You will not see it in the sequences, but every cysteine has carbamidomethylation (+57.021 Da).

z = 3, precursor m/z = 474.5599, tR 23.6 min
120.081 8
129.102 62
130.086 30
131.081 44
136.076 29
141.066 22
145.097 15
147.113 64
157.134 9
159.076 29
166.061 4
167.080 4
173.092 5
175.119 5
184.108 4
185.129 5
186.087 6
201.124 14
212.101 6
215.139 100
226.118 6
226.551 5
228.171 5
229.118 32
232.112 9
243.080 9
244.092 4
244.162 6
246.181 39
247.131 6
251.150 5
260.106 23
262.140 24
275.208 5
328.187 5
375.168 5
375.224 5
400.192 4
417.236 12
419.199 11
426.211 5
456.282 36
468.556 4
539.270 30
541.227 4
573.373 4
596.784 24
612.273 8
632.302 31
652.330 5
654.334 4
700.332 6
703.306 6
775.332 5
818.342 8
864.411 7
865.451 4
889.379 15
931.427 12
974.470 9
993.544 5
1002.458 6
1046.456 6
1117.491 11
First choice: GTADGRPDYNLDK [0.99]
Chemical formula: C59H92N18O23; Mass error: -0.3 ppm; Explained intensity: 46%; Cleavages seen: 8 of 12; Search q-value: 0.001; From protein: ABC-type dipeptide transport system, periplasmic component (Ferpe_0409, H9UAK6); Protein's organism: Fervidobacterium pennivorans; Neutral mass: 1420.658 Da
Annotation:
120.081 8 n/a
129.102 62 y1-H2O
130.086 30 y1-NH3
131.081 44 a2
136.076 29 Imm-Y
141.066 22 b2-H2O
145.097 15 n/a
147.113 64 y1
157.134 9 n/a
159.076 29 b2
166.061 4 n/a
167.080 4 n/a
173.092 5 n/a
175.119 5 n/a
184.108 4 n/a
185.129 5 n/a
186.087 6 n/a
201.124 14 n/a
212.101 6 b3-H2O
215.139 100 n/a
226.118 6 n/a
226.551 5 n/a
228.171 5 n/a
229.118 32 n/a
232.112 9 n/a
243.080 9 n/a
244.092 4 ADG internal
244.162 6 n/a
246.181 39 n/a
247.131 6 n/a
251.150 5 n/a
260.106 23 n/a
262.140 24 y2
275.208 5 n/a
328.187 5 n/a
375.168 5 n/a
375.224 5 y3
400.192 4 ADGR internal
417.236 12 n/a
419.199 11 n/a
426.211 5 DGRP internal
456.282 36 n/a
468.556 4 parent-H2O(3+)
539.270 30 y9(2+)
541.227 4 n/a
573.373 4 n/a
596.784 24 y10(2+)
612.273 8 n/a
632.302 31 y11(2+)
652.330 5 y5
654.334 4 n/a
700.332 6 n/a
703.306 6 n/a
775.332 5 n/a
818.342 8 n/a
864.411 7 y7
865.451 4 n/a
889.379 15 n/a
931.427 12 n/a
974.470 9 n/a
993.544 5 n/a
1002.458 6 n/a
1046.456 6 n/a
1117.491 11 n/a

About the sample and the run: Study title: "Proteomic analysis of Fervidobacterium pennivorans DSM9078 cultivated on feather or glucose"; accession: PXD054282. Sample organism: Fervidobacterium pennivorans DSM 9078. Enzyme used for proteolysis: trypsin. The peptides were measured on Orbitrap Exploris 480.